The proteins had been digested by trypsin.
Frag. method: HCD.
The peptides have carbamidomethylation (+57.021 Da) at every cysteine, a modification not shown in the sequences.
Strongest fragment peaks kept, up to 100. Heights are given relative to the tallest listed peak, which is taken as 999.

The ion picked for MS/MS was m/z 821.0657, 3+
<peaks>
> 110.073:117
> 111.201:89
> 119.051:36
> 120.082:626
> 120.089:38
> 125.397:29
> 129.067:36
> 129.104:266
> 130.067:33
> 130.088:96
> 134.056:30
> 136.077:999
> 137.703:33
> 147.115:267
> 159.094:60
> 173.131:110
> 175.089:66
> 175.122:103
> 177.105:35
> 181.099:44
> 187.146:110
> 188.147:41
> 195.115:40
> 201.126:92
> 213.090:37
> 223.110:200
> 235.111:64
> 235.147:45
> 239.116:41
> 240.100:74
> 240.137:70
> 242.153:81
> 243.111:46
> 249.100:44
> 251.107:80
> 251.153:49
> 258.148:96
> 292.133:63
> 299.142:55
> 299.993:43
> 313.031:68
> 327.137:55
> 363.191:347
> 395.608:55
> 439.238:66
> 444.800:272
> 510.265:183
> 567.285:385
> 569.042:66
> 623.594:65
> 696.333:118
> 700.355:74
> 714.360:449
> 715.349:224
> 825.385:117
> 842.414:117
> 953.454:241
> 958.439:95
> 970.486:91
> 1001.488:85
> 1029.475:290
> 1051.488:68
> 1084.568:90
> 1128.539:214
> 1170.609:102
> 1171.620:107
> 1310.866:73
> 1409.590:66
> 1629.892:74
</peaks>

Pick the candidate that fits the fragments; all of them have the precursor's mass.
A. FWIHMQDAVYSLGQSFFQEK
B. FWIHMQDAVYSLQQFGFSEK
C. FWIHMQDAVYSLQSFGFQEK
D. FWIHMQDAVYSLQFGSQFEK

Option B: FWIHMQDAVYSLQQFGFSEK.

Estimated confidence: 0.99
Assigned peaks:
immonium H: 110.073
immonium F: 120.082
y1-18: 129.104
y2-17^2: 130.067
y1-17: 130.088
immonium Y: 136.077
y1: 147.115
immonium W: 159.094
int. SL-28: 173.131
int. SL: 201.126
int. YS-28: 223.110
int. FS: 235.111
int. LQ: 242.153
int. YS: 251.107
int. IH: 251.153
y2-18: 258.148
int. GFS: 292.133
y3: 363.191
y4: 510.265
y5: 567.285
y6: 714.360
b5: 715.349
y7: 842.414
y8-17: 953.454
b7: 958.439
y8: 970.486
b8: 1029.475
b9: 1128.539
y10: 1170.609
y10+i: 1171.620